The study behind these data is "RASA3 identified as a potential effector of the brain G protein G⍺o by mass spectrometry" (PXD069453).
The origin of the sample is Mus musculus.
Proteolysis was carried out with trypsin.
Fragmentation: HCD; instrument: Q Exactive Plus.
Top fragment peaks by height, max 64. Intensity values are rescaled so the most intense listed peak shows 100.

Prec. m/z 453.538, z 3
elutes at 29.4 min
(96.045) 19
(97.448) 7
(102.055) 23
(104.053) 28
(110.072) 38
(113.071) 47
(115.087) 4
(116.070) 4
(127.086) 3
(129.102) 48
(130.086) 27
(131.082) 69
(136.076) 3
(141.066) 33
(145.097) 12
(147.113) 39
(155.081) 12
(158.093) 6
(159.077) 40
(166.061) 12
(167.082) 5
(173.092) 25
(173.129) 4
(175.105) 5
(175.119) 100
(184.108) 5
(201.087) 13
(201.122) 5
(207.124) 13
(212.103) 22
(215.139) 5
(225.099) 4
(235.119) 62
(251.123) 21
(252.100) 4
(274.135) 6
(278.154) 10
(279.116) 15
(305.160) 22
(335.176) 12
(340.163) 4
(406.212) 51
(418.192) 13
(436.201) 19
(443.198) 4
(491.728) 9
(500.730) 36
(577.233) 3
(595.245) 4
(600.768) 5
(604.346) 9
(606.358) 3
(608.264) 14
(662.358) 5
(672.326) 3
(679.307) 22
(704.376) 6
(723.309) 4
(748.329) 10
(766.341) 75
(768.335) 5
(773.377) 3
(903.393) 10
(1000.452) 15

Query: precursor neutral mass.
1357.592 Da. Working: subtract the proton mass 1.00728 from the m/z, then multiply by 3.

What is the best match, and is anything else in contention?
1) GTAEPHSASDAGMK [99%]

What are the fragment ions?
102.055 -> imm. E | 104.053 -> imm. M | 110.072 -> imm. H | 129.102 -> y1-18 | 130.086 -> y1-17 | 131.082 -> a2 | 141.066 -> b2-18 | 145.097 -> internal-TA-28 | 147.113 -> y1 | 155.081 -> internal-TA-18 | 159.077 -> b2 | 173.092 -> internal-TA | 201.087 -> internal-AE | 207.124 -> internal-PH-28 | 212.103 -> b3-18 | 225.099 -> internal-HS | 235.119 -> internal-PH | 278.154 -> y2 | 335.176 -> y3 | 406.212 -> y4 | 443.198 -> y9-18^2+ | 491.728 -> y10-18^2+ | 500.730 -> y10^2+ | 595.245 -> internal-PHSASD | 600.768 -> y12^2+ | 608.264 -> y6 | 679.307 -> y7 | 748.329 -> y8-18 | 766.341 -> y8 | 903.393 -> y9 | 1000.452 -> y10

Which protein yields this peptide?
Lysophosphatidylserine lipase ABHD12 (Abhd12, Q99LR1), residues 46 to 59.